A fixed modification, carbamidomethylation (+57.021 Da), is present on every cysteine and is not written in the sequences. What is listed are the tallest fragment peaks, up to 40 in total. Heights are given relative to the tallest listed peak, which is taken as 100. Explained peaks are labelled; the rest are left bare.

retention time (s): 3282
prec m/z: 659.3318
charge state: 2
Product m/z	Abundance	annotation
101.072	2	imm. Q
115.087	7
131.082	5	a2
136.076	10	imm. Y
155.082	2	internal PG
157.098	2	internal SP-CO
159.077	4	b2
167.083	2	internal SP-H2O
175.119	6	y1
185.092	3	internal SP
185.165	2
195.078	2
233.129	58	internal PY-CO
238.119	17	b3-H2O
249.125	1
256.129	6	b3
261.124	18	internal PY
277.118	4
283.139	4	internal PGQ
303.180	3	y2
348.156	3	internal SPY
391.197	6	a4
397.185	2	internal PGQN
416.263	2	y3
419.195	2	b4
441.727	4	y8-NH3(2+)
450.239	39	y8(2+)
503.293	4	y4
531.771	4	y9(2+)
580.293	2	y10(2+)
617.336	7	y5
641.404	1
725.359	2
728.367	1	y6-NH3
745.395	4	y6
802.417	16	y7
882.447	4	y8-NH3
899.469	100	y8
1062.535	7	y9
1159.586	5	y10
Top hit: ASPYPGQNSLQR
Confidence: near certain, 99%
Not ruled out: none in contention
Modifications: none
Formula: C56H88N18O19
Calculated mass: 1316.6473 Da
Cleavages seen: 10 of 11
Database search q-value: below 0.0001

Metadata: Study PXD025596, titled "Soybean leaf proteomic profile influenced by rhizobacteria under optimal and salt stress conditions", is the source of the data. The material is from Glycine max. Leaf protein extracted with a plant total protein kit after methanol/acetone washes, tryptic digestion, shotgun LC-MS/MS on Orbitrap, Mascot search against soybean RefSeq. Recorded for this sample: material: leaf; setting: growth chamber, vermiculite; time: 28 days after planting. The proteins were cleaved with trypsin. Data were collected on Q Exactive HF.